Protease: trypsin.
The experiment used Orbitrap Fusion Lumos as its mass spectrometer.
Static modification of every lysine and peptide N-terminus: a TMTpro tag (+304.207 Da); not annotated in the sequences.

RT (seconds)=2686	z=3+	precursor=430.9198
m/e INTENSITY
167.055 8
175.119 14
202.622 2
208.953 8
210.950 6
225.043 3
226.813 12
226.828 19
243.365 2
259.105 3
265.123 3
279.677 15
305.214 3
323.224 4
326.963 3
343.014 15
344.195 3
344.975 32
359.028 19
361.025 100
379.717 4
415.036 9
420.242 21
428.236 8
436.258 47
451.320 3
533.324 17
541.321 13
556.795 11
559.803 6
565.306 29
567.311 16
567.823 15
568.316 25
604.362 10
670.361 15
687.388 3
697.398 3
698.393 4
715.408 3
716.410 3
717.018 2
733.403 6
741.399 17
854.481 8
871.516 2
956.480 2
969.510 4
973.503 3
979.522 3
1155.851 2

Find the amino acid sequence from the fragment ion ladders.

Charge 3+ and m/z 430.9198 put the neutral mass of the precursor at 1289.738 Da.

The y-ion series, read from the C-terminus, with a start of 19.018 (water plus a proton):
y1 175.119: +156.101 = R
y? 687.388: +512.269 = a gap, not read here
y? 871.516: +184.128 = a gap consistent with A + L/I
Going from the last y ion to the whole peptide (MH+): 419.23 = D with the terminal +304.21

Here is the b series, read from the N-terminus and starting from a proton (1.007):
b1 420.242: +419.235 = D with the terminal +304.21
b2 533.324: +113.082 = L/I
b3 604.362: +71.038 = A
b4 733.403: +129.041 = E

Given the precursor mass, the b ion at 733.403 and the y ion at 175.119 break bonds that are 383.23 apart: a gap, not read here

Together the steps give DLAE(383.23 Da)R, with each open stretch written as its mass. Each L may be isoleucine.

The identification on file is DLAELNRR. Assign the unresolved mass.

LNR accounts for the 383.23 gap (calc. 383.228).
Calculated mass 1289.738 Da; observed 1289.738 Da.

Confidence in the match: confident
Peak labels:
y1+: 175.119
y4++: 279.677
y5+: 687.388
y5++: 344.195
y6++: 379.717
y7+: 871.516
y7++: 436.258
b1+: 420.242
b2+: 533.324
b3+: 604.362
b4+: 733.403
y3-NH3+: 428.236
y4-NH3+: 541.321
y5-NH3+: 670.361
y6-NH3+: 741.399
y7-NH3+: 854.481
cleaved tag: 305.214